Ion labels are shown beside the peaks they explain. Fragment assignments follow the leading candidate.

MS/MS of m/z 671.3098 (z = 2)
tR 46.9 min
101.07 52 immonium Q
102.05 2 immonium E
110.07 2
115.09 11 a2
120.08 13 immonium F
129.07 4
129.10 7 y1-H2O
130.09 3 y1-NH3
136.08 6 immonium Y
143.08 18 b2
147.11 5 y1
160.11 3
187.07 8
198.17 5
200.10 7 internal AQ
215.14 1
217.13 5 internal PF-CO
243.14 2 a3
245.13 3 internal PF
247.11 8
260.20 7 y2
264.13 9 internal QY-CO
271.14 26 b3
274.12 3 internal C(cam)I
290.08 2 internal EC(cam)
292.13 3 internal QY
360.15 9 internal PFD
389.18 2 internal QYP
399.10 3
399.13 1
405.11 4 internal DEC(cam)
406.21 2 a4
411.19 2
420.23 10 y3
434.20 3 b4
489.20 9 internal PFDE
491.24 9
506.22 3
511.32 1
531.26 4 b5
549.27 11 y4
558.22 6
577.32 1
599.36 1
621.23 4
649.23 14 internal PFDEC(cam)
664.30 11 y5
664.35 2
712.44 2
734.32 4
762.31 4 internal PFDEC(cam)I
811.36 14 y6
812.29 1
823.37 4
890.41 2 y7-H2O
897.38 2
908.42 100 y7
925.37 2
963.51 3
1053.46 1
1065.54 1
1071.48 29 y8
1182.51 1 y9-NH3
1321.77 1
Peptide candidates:
1. AAQYPFDEC(cam)IK | 99%
Mods: carbamidomethylation on C9
Theoretical neutral mass: 1340.6071 Da
Mass error: -1.5 ppm
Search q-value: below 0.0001
Protein: NADH dehydrogenase [ubiquinone] 1 alpha subcomplex subunit 8 (G4VIB9)
Protein positions: 105-115
Species: Schistosoma mansoni
Measured neutral mass: 1340.605 Da
Order not shown by the fragments: none

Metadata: The sample material stems from Schistosoma mansoni. Conditions of this sample: material: esophageal fragment of adult worm; time: adult, 45 days after mouse infection. Protease used: trypsin. Data were collected on Q Exactive HF.